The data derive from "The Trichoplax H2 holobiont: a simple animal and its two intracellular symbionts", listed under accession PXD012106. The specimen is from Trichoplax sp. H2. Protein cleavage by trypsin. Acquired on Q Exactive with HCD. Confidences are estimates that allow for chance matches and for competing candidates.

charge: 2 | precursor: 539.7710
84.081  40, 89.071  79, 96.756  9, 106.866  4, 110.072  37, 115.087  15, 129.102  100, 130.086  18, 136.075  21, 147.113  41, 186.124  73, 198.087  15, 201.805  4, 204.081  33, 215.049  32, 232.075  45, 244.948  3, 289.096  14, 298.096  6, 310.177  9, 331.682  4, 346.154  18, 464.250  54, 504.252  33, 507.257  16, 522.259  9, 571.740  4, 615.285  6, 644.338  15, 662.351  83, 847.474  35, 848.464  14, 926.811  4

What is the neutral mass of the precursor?
M = (m/z − 1.00728) × 2 = 1077.527 Da.

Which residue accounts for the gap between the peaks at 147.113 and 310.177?
The gap equals 163.064 and corresponds to tyrosine (Y), which has a residue mass of 163.063.

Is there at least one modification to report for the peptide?
Yes, the peptide carries carbamidomethylation on C2.

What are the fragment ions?
m/z 147.113: y1
m/z 310.177: y2
m/z 464.250: y4
m/z 662.351: y6
m/z 331.682: y6^2
m/z 847.474: y8
m/z 504.252: y9^2
m/z 232.075: b2
m/z 289.096: b3
m/z 615.285: b6
m/z 129.102: y1-H2O
m/z 130.086: y1-NH3
m/z 644.338: y6-H2O
m/z 204.081: a2
m/z 186.124: internal GK
m/z 346.154: internal C(+57.02)GK
m/z 84.081: immonium K-NH3
m/z 136.075: immonium Y

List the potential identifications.
AC(+57.02)GKPTPGYK
Assignment confidence: 0.99

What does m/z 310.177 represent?
m/z 310.177 = y2; the last 2 residues (YK), charge 1+.

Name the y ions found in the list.
y1, y2, y4, y6, y8 and y9.